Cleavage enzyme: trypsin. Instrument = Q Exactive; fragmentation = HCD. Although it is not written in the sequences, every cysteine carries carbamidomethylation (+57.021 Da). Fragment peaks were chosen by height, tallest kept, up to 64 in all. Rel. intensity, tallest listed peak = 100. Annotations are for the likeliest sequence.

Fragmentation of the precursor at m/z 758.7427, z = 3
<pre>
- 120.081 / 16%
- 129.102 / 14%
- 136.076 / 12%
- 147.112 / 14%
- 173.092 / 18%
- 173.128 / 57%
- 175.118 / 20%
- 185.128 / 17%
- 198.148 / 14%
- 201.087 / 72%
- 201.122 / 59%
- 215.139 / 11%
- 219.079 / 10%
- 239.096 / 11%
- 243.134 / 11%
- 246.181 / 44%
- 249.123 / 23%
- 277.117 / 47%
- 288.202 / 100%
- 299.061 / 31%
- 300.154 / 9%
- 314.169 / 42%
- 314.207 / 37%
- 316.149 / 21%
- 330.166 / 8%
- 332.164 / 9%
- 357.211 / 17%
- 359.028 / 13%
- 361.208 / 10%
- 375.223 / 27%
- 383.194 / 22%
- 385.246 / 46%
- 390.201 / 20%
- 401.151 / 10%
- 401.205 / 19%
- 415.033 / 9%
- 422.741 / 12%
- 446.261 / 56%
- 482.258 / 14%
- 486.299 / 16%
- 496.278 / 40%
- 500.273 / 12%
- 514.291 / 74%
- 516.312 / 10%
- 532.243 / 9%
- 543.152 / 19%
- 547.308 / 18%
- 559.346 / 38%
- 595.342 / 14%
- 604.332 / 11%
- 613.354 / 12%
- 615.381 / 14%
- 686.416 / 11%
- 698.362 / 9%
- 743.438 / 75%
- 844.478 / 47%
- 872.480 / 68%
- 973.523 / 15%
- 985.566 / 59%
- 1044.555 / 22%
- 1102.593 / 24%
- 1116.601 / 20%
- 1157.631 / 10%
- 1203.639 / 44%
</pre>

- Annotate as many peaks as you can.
  y1 +K 147.11; y3 +VD 361.21; y5 +SV 547.31; y8 +PTV 844.48; y8++ 422.74; y9 +E 973.52; y10 +A 1044.56; y11 +L 1157.63; b2 +FE 277.12; b3 +I 390.20; b5 +IT 604.33; y1-H2O 129.10; a2 249.12; immonium F 120.08

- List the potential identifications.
  FEIITPSESILAEPTVSVVDK (high)